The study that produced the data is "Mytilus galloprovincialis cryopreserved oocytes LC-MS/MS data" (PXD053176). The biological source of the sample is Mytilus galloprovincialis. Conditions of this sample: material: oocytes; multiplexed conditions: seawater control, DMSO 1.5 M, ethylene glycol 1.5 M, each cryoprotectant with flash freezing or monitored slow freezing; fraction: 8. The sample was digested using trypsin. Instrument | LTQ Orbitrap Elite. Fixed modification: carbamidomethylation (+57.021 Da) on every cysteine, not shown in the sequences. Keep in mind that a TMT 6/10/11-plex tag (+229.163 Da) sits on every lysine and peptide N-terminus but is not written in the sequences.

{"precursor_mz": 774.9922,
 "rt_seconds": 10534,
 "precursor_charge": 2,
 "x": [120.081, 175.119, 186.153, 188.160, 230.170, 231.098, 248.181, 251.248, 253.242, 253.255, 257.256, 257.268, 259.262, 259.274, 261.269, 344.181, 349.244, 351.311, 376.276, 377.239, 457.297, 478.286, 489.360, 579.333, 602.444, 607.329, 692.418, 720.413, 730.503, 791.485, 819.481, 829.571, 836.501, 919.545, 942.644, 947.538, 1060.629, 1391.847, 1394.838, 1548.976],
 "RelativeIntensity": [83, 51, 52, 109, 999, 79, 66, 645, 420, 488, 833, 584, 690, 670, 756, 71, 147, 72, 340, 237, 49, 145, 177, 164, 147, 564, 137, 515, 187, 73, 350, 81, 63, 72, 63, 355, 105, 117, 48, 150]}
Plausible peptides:
1) FTELVQLIK (prob. 0.99)
Molecular formula: C68[13C]8H127N13[15N]2O18; Matched intensity: 47%; Backbone bonds with an ion: 8 of 8; Protein: Transforming growth factor-beta-induced protein (MGAL_10B071309, A0A8B6C1U1); Neutral mass: 1547.970 Da
Assignments: 120.081 [F immonium], 230.170 [tag ion], 344.181 [int TEL], 349.244 [a1], 376.276 [y1], 377.239 [b1], 478.286 [b2], 489.360 [y2], 579.333 [a3], 602.444 [y3], 607.329 [b3], 692.418 [a4], 720.413 [b4], 730.503 [y4], 791.485 [a5], 819.481 [b5], 829.571 [y5], 919.545 [a6], 947.538 [b6], 1060.629 [b7], 1548.976 [precursor]